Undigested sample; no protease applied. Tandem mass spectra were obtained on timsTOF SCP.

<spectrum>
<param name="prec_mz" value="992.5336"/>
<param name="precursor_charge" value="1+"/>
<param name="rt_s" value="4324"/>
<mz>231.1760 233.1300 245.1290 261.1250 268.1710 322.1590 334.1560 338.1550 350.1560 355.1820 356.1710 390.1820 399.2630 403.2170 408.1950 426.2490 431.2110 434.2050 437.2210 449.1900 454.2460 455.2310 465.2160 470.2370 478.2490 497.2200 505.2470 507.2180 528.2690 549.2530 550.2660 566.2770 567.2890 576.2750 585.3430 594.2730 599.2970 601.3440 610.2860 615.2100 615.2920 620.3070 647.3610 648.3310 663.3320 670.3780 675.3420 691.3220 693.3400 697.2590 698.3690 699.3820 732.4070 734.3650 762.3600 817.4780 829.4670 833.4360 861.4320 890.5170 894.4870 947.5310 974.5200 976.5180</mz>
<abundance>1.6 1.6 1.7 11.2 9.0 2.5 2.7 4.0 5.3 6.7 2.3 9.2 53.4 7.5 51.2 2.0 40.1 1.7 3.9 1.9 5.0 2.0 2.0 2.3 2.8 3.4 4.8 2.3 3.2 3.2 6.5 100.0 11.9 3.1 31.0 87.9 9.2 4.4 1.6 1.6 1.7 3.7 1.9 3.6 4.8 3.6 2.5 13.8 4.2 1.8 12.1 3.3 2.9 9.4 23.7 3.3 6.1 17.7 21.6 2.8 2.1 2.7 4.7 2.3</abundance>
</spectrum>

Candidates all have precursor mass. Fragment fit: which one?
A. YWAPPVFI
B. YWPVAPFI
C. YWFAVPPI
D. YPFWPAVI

YPFWPAVI (D).

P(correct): 99%
Marked peaks: 231.18 = y2, 399.26 = y4, 585.34 = y5, 732.41 = y6, 829.47 = y7, 261.13 = b2, 408.20 = b3, 594.27 = b4, 691.32 = b5, 762.36 = b6, 861.43 = b7, 576.28 = b4-H2O, 233.13 = a2, 566.28 = a4, 663.33 = a5, 734.37 = a6, 833.44 = a7, 974.52 = precursor-H2O, 245.13 = int. PF, 268.17 = int. PAV, 334.16 = int. FW, 355.18 = int. WPA, 431.21 = int. PFW, 454.25 = int. WPAV, 528.27 = int. PFWP, 599.30 = int. PFWPA, 698.37 = int. PFWPAV, 567.29 = a4 13C, 699.38 = int. PFWPAV 13C